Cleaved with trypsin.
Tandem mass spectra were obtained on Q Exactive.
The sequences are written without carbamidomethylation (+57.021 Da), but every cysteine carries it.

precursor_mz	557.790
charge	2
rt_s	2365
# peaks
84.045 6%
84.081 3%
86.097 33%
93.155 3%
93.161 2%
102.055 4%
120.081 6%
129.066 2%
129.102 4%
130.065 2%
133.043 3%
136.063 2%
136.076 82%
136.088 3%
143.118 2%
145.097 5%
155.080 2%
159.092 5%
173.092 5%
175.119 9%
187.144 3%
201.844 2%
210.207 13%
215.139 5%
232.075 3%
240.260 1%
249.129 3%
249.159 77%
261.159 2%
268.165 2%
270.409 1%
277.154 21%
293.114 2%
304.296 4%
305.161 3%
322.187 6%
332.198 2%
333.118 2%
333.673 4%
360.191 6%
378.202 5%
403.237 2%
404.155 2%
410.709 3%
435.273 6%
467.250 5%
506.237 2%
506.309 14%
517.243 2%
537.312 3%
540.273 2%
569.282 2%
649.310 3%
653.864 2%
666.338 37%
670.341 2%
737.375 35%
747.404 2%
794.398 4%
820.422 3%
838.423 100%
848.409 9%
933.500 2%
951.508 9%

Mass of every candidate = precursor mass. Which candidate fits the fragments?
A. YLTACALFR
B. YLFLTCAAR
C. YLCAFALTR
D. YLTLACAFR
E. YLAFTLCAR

A
The matched b and y ions number 11 for A, 5 for B, 4 for C, 7 for D and 4 for E.

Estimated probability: 99%
Peak labels:
- 86.097: Imm-L/I
- 120.081: Imm-F
- 133.043: Imm-C(cam)
- 136.076: Imm-Y
- 145.097: int TA-CO
- 155.080: int TA-H2O
- 173.092: int TA
- 175.119: y1
- 187.144: int LT-CO
- 215.139: int LT
- 232.075: int AC
- 249.159: a2
- 261.159: int LF
- 277.154: b2
- 305.161: y2-NH3
- 322.187: y2
- 332.198: int ALF
- 333.673: y5++
- 360.191: b3-H2O
- 378.202: b3
- 410.709: y7-H2O++
- 435.273: y3
- 467.250: y8-H2O++
- 506.309: y4
- 649.310: y5-NH3
- 666.338: y5
- 737.375: y6
- 838.423: y7
- 933.500: y8-H2O
- 951.508: y8